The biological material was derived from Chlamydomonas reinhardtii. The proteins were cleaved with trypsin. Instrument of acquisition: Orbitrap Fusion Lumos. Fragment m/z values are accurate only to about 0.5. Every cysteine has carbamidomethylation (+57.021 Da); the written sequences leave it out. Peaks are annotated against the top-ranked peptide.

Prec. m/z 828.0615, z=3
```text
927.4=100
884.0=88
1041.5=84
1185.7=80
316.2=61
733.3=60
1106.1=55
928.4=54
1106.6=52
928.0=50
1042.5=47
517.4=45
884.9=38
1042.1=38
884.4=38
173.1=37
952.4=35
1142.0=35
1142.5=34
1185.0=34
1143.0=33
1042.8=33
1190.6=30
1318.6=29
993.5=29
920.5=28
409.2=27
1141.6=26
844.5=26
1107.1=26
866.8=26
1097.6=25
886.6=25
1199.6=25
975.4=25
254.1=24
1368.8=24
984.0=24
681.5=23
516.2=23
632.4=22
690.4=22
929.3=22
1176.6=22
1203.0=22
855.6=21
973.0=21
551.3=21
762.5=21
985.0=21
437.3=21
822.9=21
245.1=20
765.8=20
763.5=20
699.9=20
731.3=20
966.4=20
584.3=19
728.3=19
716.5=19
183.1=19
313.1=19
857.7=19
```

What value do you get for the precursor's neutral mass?
With 1.00728 as the proton mass, (m/z − 1.00728) × 3 = 2481.163 Da.

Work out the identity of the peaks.
517.4 y(5) | 632.4 y(6) | 733.3 y(7) | 762.5 y(14)^2 | 855.6 y(16)^2 | 884.0 y(17)^2 | 927.4 y(18)^2 | 1041.5 y(20)^2 | 1106.1 y(21)^2 | 1142.0 y(22)^2 | 1185.0 y(23)^2 | 516.2 b(5) | 716.5 b(7) | 844.5 b(9) | 245.1 y(2)-NH3 | 183.1 b(2)-H2O | 254.1 b(3)-H2O | 699.9 b(14)-H2O^2 | 728.3 b(15)-H2O^2 | 173.1 a(2)

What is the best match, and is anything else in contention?
LSAEDLSGADRSDVGFETDAAISR (confidence 99%)